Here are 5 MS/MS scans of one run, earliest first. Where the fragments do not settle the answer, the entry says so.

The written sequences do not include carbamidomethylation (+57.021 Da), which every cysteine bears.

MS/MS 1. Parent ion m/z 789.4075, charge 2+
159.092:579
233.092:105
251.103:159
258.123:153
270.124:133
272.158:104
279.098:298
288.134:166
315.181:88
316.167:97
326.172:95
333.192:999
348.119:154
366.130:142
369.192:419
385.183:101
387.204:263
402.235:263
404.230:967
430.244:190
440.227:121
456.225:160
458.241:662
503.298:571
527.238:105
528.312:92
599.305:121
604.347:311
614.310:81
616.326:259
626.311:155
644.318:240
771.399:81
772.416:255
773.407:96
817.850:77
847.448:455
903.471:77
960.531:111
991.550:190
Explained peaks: y4 402.235; y9 991.550
Likeliest peptide: SGIDDVSFIELPGTK
Assignment confidence: weak, 60%

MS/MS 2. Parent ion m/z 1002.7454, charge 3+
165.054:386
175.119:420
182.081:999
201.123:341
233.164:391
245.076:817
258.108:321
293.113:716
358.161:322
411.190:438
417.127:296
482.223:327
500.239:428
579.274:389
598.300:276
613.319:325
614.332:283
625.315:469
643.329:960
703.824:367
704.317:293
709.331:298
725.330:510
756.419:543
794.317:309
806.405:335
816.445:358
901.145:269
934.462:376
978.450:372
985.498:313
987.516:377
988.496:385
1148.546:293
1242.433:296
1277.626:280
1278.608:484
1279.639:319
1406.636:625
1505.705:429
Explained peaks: y1 182.081; b2 245.076; y2-H2O 293.113; b12 1406.636; b4-H2O 411.190; b13 1505.705; b5 500.239; b12++ 703.824; b5-H2O 482.223; b6 613.319; b3 358.161; int GAE 258.108; b9 985.498; y11 1242.433; int EDGD 417.127; b10 1148.546
Likeliest peptide: EDLAALEKDYEEVGAEGVDDEEDGDEY picked at isotope +2
Assignment confidence: strong, 90%
Modified residues: none
Matched intensity: 44%
Cleavages seen: 10 of 26

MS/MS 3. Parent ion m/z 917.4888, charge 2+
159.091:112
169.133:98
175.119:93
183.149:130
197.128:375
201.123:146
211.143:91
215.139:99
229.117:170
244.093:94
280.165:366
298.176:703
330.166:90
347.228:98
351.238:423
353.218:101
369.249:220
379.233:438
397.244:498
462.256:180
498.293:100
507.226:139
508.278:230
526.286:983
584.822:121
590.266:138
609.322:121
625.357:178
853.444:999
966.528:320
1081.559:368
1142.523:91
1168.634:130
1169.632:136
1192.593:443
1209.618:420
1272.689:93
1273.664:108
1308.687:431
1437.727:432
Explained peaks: y7 853.444; b5 526.286; b3 298.176; b4 397.244; y10-NH3 1192.593; b4-H2O 379.233; y12 1437.727; y11 1308.687; y10 1209.618; b2 197.128; y9 1081.559; b3-H2O 280.165; y8 966.528; b5-H2O 508.278; a4 369.249; y4 462.256; b6 625.357; int VE 229.117; int TV 201.123; int PFFD 507.226; int LP-CO 183.149; y5 609.322; a5 498.293; a2 169.133; y3 347.228; int QD 244.093; int LP 211.143; int TVE 330.166
Likeliest peptide: [Delta:H(2)C(2)]-LGTVEVQDLPFFDTVK
Assignment confidence: weak, 45%
Lower-ranked matches: [Delta:H(2)C(2)]-IGTVEVQDLPFFDTVK, weak, 45%

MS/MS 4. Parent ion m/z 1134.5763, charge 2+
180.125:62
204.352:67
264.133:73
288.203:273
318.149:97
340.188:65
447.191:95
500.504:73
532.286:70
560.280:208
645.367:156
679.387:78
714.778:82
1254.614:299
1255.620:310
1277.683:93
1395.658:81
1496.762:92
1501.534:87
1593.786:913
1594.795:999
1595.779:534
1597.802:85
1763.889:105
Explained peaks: y12 isotope 1594.795; y12 1593.786; y9 isotope 1255.620; y9 1254.614; y2 288.203; b5 560.280; y14 1763.889; int M[Oxidation]GL 318.149; int LEM[Oxidation]G 447.191; y11 1496.762; y5 679.387; int PLE 340.188
Likeliest peptide: ILEM[Oxidation]GLPLEPYEWYLDLR picked at isotope +2
Assignment confidence: strong, 90%
Modified residues: oxidation on M4
Matched intensity: 71%
Cleavages seen: 7 of 17

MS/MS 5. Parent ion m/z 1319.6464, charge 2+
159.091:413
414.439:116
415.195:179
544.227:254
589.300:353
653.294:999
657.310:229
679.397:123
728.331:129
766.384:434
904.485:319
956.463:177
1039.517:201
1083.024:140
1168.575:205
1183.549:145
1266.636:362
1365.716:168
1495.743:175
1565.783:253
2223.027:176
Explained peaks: y5 653.294; y6 766.384; imm(W) 159.091; y11 1266.636; y5-CH4SO 589.300; int PSTEE 544.227; y14 1565.783; int PSTEEI 657.310; y9 1039.517; b3 415.195; y12 1365.716
Likeliest peptide: DIWPSTEEIAEVVQSSVLPDM[Oxidation]FK picked at isotope +2
Assignment confidence: strong, 85%
Modified residues: oxidation on M21
Matched intensity: 69%
Cleavages seen: 7 of 22

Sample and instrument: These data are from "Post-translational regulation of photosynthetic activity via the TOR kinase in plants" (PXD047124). The sample originates from Nicotiana benthamiana. Experimental condition: material: leaf; treatment: biotin labelling; time: 30 min; extract: streptavidin enrichment of biotinylated proteins. The digesting enzyme was trypsin. Instrument and fragmentation method: Q Exactive, HCD.